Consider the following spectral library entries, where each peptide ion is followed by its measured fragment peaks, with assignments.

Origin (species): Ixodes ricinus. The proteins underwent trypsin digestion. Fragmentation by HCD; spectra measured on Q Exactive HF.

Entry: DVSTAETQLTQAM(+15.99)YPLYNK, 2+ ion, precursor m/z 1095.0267
129.102	117	y1-H2O
136.076	80	Y immonium
147.113	113	y1
171.077	90	?
187.108	239	a2
201.087	97	int(AE)
211.145	106	int(PL)
215.103	264	b2
226.119	82	?
230.114	102	int(TQ)
242.114	101	?
261.156	390	y2
284.124	113	b3-H2O
302.135	134	b3
307.276	180	?
367.162	139	?
374.208	85	int(YPL)
385.173	227	b4-H2O
389.170	103	int(STAE)
424.219	327	y3
456.211	154	b5-H2O
474.219	84	b5
488.247	80	int(PLYN)
489.236	77	?
603.262	91	b6
617.331	99	y5-NH3
634.358	999	y5
686.299	99	b7-H2O
797.420	279	y6
798.412	77	?
944.451	97	y7
945.448	108	b9
951.494	110	y8-CH4SO
1015.490	188	y8
1126.517	78	y9-NH3
1143.545	81	y9
1180.606	156	y10-CH4SO
1181.588	83	?
1244.602	240	y10
1357.674	115	y11
Conf.: very strong, 99%